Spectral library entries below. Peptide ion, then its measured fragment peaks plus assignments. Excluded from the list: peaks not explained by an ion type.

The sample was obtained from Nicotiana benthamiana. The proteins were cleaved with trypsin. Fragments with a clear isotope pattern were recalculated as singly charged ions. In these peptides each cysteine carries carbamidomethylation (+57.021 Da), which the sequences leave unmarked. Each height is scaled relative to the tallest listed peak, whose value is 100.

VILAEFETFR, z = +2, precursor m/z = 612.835
102.055 2 immonium E
120.081 7 immonium F
157.134 6 LA-CO internal
158.093 1 y1-NH3
175.119 8 y1
185.129 10 LA internal
185.165 81 a2
199.180 5 IL-CO internal
201.087 2 AE internal
213.160 53 b2
227.175 3 IL internal
249.123 1 TF internal
277.118 2 EF internal
298.212 1 ILA internal
314.171 3 LAE internal
322.187 2 y2
326.244 11 b3
423.235 7 y3
534.268 1 y4-H2O
552.277 7 y4
699.347 22 y5
810.378 2 y6-H2O
828.389 33 y6
899.426 64 y7
1012.510 100 y8
1125.595 4 y9
Probability: 0.99

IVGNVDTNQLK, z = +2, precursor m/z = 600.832
129.102 5 y1-H2O
130.086 3 y1-NH3
147.113 6 y1
157.097 1 VG internal
172.072 7 GN internal
185.165 98 a2
186.123 2 NV-CO internal
213.160 30 b2
214.119 2 NV internal
243.109 2 NQ internal
260.197 3 y2
270.181 6 b3
271.140 8 VGN internal
367.197 3 b4-NH3
370.208 3 VGNV internal
371.228 2 y3-NH3
384.224 4 b4
386.167 1 GNVD internal
388.255 3 y3
459.183 1 DTNQ internal
485.272 1 y4-NH3
502.298 5 y4
586.318 1 y5-NH3
603.346 16 y5
700.361 2 y6-H2O
701.345 2 y6-NH3
718.373 31 y6
817.442 13 y7
931.484 7 y8
970.492 2 y9-H2O
971.479 10 y9-NH3
988.505 100 y9
1070.546 1 y10-NH3
1087.575 10 y10
Probability: 0.99

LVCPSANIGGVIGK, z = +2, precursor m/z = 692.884
129.102 12 y1-H2O
130.086 4 y1-NH3
133.043 76 immonium C(cam)
147.113 7 y1
167.082 3 PS-H2O internal
185.092 3 PS internal
185.165 35 a2
186.124 5 y2-H2O
204.134 19 y2
213.160 23 b2
228.134 3 NI internal
230.096 3 CP-CO internal
256.128 2 PSA internal
258.091 6 CP internal
260.106 3 VC internal
317.218 10 y3
345.123 5 CPS internal
345.195 3 a3
370.172 2 PSAN internal
373.190 29 b3
416.160 2 CPSA internal
473.309 3 y5
483.256 4 PSANI internal
530.330 19 y6
643.414 7 y7
757.457 12 y8
828.494 8 y9
897.515 2 y10-H2O
915.527 17 y10
969.483 3 b10
1012.579 100 y11
1154.597 9 y12-H2O
1172.609 39 y12
Probability: 0.99